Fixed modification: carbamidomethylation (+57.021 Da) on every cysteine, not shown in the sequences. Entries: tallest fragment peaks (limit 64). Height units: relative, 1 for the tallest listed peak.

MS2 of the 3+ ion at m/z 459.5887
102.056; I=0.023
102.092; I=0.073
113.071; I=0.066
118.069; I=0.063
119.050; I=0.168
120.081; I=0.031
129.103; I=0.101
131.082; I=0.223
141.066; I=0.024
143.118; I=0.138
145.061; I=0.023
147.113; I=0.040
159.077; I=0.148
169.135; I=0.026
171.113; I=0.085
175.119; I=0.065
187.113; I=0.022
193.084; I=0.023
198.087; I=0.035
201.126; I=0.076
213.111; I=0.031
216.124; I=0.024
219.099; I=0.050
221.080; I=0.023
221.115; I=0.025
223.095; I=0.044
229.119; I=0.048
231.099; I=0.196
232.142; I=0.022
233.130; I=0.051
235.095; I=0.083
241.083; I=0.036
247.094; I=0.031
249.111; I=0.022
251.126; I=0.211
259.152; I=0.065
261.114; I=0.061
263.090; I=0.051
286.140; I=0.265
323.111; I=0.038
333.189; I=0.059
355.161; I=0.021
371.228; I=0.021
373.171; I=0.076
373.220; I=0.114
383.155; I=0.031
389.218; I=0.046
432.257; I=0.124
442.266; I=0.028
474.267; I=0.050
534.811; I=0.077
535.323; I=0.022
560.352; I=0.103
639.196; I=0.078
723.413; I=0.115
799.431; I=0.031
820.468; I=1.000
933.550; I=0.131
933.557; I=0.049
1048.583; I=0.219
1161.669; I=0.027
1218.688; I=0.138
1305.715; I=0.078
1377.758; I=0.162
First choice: ASGIDLPYKVTGR [confident]
PTMs: none
Intensity explained: 57%
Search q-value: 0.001
Protein match: Bifunctional protein GAL10 (GAL10, P04397)
Organism: Saccharomyces cerevisiae
Measured neutral mass: 1375.744 Da
Order not fixed by the main ion series: none
What each peak is:
  131.082 a2
  141.066 b2-H2O
  143.118 GI-CO internal
  145.061 SG internal
  159.077 b2
  171.113 GI internal
  175.119 y1
  198.087 b3-H2O
  229.119 ID internal
  232.142 y2
  286.140 GID internal
  333.189 y3
  373.171 SGID internal
  389.218 PYK internal
  432.257 y4
  560.352 y5
  723.413 y6
  820.468 y7
  933.550 y8
  1048.583 y9
  1161.669 y10
  1218.688 y11
  1305.715 y12

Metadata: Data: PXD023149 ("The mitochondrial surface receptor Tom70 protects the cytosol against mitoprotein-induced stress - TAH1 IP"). Sample origin: Saccharomyces cerevisiae. Sample details: material: cell lysate; extract: GFP-Trap immunoprecipitate. Enzymatic digestion was performed using trypsin. Acquired on Q Exactive HF. Peaks come from MaxQuant's processed lists, in which most multiply charged fragments are given as 1+.